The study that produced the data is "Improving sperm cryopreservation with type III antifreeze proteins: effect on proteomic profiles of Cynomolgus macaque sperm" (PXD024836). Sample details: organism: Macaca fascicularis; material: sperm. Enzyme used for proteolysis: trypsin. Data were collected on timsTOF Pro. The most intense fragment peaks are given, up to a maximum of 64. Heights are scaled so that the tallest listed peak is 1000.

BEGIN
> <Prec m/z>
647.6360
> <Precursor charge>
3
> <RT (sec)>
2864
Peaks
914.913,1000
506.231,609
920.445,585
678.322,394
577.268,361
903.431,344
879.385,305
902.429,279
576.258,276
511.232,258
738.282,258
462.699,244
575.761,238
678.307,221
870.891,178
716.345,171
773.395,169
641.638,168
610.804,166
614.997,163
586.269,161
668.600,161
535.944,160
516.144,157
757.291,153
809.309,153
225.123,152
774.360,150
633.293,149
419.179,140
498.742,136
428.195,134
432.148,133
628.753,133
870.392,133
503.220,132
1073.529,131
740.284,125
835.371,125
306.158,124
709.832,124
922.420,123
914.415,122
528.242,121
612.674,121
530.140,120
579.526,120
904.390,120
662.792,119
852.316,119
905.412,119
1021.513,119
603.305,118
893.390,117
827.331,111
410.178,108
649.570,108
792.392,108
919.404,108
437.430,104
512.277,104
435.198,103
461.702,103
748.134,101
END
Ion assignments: y2 +MR at 306.16, y3 +E at 435.20, y4 +A at 506.23, y5 +A at 577.27, y6 +T at 678.32, y8 +EL at 920.45, y15²⁺ at 835.37, y16³⁺ +S at 586.27, y17²⁺ +A at 914.42, b9 at 922.42, b9²⁺ at 461.70, b10²⁺ +V at 511.23, b11²⁺ +E at 575.76, y7-H2O at 773.40, y7-NH3 at 774.36, y8-H2O at 902.43, y8-NH3 at 903.43, y10-NH3 at 1073.53, y16-NH3²⁺ at 870.39, y17-H2O²⁺ at 905.41, b9-H2O at 904.39, prec-H2O³⁺ at 641.64, b11²⁺ 13C at 576.26, y16-NH3²⁺ 13C at 870.89
Leading candidate: IASE(-h2o)MAHEAVELTAAEMR - 0.35; IASEMAHE(-h2o)AVELTAAEMR - 0.30; IAS(-h2o)EMAHEAVELTAAEMR - 0.15; another sequence or form - 0.20
Observed mass: 1939.886 Da